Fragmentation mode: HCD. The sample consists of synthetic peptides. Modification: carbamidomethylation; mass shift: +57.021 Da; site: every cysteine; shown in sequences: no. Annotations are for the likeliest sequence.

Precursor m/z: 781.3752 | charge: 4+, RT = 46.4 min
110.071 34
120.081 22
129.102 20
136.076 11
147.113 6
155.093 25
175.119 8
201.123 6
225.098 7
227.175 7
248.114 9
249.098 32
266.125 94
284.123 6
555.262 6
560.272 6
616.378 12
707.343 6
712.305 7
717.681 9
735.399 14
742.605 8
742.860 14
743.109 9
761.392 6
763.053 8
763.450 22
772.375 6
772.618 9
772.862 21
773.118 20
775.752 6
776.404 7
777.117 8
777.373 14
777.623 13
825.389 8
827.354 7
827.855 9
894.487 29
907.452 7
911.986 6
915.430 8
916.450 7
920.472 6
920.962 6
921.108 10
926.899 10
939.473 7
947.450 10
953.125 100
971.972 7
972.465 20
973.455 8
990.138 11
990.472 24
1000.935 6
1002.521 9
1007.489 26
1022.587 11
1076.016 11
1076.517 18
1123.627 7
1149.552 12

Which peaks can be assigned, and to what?
y1 at 175.119, y5 at 616.378, y6 at 763.450, y7 at 894.487, y8 at 1022.587, y9 at 1123.627, y12^2 at 735.399, y15^2 at 907.452, y16^2 at 971.972, y17^2 at 1007.489, y18^2 at 1076.016, y18^3 at 717.681, y19^2 at 1149.552, y24^3 at 953.125, b2 at 266.125, b6 at 712.305, b7 at 825.389, b8 at 972.465, b9^2 at 555.262, b14^2 at 827.354, b16^2 at 926.899, b2-18 at 248.114, b2-17 at 249.098, p-17^4 at 777.117, PGE internal at 284.123, PGEYI internal at 560.272, PGEYIF internal at 707.343, imm H at 110.071, imm F at 120.081, imm Y at 136.076, p-17^4 13C at 777.373, p-17^4 13C2 at 777.623, b14^2 13C at 827.855, y18^2 13C at 1076.517

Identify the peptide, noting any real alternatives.
1. HQPGEYIFHAENDDAQFTKMFTLNIR - 99%

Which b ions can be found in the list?
b2, b6, b7, b8, b9, b14 and b16.

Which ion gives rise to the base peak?
Assignment for m/z 953.125: y24^3, i.e. the last 24 residues (PGEYIFHAENDDAQFTKMFTLNIR), charge 3+.